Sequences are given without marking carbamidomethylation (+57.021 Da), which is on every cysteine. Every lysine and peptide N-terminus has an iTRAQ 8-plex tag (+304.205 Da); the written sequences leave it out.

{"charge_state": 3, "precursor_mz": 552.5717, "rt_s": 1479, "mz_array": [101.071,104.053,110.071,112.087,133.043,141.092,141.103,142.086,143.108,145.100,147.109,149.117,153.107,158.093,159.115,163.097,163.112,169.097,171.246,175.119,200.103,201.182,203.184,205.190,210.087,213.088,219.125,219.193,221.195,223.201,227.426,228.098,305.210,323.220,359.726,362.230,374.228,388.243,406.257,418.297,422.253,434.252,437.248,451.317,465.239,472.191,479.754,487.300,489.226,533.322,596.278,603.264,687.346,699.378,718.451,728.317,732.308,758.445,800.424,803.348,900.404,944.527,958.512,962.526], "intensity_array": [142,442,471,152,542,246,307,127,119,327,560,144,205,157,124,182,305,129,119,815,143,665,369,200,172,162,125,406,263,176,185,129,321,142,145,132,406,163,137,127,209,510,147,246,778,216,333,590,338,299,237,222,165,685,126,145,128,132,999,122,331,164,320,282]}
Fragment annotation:
y1 +R 175.119
y4 +PGC 489.226
y5 +N 603.264
y6 +E 732.308
y7 +A 803.348
y8 +P 900.404
b1 +C 465.239
b2 +M 596.278
y1-17 158.093
y4-17 472.191
a1 437.248
a3 728.317
imm(M) 104.053
imm(R-17) 112.087
imm(C(cam)) 133.043
intact tag 305.210
Proposed peptide: CMCPAENPGCR
Assignment confidence: 99%
Precursor error: -3.5 ppm; Share of listed intensity explained: 28%; Bond coverage: 8 of 10; Organism: Capra hircus

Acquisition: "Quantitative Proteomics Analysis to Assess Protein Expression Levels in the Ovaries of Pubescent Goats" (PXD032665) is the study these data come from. The sample under study is from Capra hircus. Experimental condition: strain: Anhui white goat; material: ovary; itraq mix: prepubertal and pubertal ovaries. Proteins were proteolysed with trypsin. Instrument: Q Exactive HF.